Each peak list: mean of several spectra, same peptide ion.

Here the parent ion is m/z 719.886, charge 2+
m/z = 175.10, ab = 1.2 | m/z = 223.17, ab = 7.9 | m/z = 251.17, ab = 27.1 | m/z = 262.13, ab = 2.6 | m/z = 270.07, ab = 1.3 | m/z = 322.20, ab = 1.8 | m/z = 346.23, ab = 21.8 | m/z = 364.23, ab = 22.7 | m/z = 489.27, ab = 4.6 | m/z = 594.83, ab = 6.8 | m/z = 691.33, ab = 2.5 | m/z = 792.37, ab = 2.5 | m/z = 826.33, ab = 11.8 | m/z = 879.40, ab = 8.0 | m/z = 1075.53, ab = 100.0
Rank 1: HLLPVSTSDLSNR
Probability correct: 0.99
Monoisotopic mass: 1437.7576 Da; Bond coverage: 7 of 12; Protein match: Solute carrier family 35 member E1 (Slc35e1, P0C6B1); Protein's organism: Rattus norvegicus
Fragment matches:
1075.53	y10
251.17	b2
364.23	b3
346.23	b3-H2O
879.40	y8
223.17	a2
594.83	y11++
489.27	y4
691.33	y6
792.37	y7
175.10	y1

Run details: The origin of the sample is Rattus norvegicus. These are CID spectra. The fragment scans are low resolution (about ±0.5 m/z).